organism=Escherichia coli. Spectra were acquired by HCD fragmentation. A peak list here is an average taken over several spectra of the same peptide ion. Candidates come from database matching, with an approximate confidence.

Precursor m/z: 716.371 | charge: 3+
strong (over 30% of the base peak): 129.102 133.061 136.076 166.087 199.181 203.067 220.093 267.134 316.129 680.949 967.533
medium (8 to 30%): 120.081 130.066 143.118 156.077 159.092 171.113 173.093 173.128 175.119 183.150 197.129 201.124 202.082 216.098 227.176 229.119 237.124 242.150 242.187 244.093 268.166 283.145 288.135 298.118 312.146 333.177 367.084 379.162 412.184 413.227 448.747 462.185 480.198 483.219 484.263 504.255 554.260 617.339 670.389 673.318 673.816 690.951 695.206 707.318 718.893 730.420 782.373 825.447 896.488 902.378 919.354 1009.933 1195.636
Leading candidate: ATLKPEGQAALDQLYSQLSN
Certainty: 0.90
Lower-ranked matches: none
Modified residues: none | Organism: Escherichia coli
Interpreted peaks: y1 (133.06); y2 (220.09); y3 (333.18); b2 (173.09); b8 (825.45); b8(2+) (413.23); b9 (896.49); b9(2+) (448.75); b10(2+) (484.26); b12 (1195.64); b14(2+) (718.89); y2-H2O (202.08); y2-NH3 (203.07); b3-H2O (268.17); int. YSQ (379.16); int. PEGQ (412.18); int. PEGQA (483.22); int. PEGQAA (554.26); Y immonium (136.08)